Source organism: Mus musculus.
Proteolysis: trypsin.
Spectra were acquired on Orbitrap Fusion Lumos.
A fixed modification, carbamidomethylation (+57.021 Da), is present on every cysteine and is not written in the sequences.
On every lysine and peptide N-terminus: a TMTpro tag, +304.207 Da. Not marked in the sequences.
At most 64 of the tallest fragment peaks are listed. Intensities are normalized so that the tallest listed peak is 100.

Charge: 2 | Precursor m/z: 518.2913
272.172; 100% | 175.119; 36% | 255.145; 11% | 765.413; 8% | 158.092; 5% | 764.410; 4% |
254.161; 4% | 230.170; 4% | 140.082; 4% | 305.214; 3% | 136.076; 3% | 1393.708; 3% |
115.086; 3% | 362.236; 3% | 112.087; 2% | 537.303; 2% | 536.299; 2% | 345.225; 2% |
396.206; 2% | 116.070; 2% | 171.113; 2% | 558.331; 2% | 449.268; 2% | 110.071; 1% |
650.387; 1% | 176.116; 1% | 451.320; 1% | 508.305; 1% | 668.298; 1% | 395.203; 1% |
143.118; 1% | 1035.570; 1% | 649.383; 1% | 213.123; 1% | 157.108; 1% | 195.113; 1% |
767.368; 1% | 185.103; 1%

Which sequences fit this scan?
GSSLDPR (99%)

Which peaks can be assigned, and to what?
immonium R-NH3 112.09 | y1-H2O 157.11 | y1-NH3 158.09 | y1 175.12 | y2-H2O 254.16 | y2-NH3 255.15 | y2 272.17 | intact tag 305.21 | b1 362.24 | b2 449.27 | a3 508.31 | b3 536.30 | b4 649.38 | b5 764.41 | parent 1035.57

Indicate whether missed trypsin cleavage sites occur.
Missed cleavages: none.